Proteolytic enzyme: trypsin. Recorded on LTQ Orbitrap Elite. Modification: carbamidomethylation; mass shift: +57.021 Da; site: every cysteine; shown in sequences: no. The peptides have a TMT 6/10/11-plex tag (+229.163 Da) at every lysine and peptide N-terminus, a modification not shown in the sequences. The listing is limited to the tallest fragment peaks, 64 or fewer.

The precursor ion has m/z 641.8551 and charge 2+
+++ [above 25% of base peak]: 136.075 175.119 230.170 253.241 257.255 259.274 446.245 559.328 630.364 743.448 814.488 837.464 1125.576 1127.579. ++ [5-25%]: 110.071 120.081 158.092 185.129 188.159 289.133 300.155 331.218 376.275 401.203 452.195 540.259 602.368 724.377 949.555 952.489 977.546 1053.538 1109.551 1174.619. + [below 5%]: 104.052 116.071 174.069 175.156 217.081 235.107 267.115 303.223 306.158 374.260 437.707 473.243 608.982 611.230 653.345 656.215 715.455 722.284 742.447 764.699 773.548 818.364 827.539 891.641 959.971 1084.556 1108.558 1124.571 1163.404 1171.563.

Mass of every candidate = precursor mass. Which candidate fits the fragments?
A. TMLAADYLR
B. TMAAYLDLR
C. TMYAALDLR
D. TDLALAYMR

Answer: D
The b and y ion matches total 3 for A, 3 for B, 3 for C and 14 for D.

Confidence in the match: 0.99
Annotated peaks:
104.052  imm M
136.075  imm Y
158.092  y1-NH3
175.119  y1
185.129  internal-LA
230.170  whole tag
235.107  internal-AY
289.133  y2-NH3
300.155  internal-DLA
303.223  a1
306.158  y2
331.218  b1
446.245  b2
452.195  y3-NH3
540.259  y4
559.328  b3
602.368  a4
630.364  b4
653.345  y5
715.455  a5
724.377  y6
743.448  b5
814.488  b6
837.464  y7
949.555  a7
952.489  y8
977.546  b7